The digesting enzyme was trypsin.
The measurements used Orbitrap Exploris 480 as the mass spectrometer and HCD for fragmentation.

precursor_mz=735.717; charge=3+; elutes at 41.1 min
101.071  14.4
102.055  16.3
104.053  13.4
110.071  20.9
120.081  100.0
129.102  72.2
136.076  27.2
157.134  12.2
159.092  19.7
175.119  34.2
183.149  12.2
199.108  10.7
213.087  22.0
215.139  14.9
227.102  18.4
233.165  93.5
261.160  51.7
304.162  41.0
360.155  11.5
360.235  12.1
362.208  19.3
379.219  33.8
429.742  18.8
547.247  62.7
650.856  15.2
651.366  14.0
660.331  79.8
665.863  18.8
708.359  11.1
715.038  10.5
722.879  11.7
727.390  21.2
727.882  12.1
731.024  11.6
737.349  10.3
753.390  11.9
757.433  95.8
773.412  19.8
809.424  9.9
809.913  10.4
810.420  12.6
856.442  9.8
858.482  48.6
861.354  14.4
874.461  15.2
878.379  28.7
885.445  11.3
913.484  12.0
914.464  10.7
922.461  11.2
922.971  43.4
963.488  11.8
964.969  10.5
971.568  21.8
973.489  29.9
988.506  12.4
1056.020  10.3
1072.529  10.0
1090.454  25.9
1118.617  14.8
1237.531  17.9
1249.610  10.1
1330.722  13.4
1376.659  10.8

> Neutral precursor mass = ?
2204.129 Da, calculated as (m/z − 1.00728) × 3.

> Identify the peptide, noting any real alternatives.
FITPELKQMENTILGADER
ID confidence: 0.99
Alternative assignments: none found

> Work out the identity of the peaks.
mz,ion
101.071,imm Q
102.055,imm E
104.053,imm M
120.081,imm F
175.119,y1
233.165,a2
261.160,b2
304.162,y2
362.208,b3
547.247,y5
660.331,y6
773.412,y7
809.424,y14++
874.461,y8
922.461,y16++
988.506,y9
1376.659,y12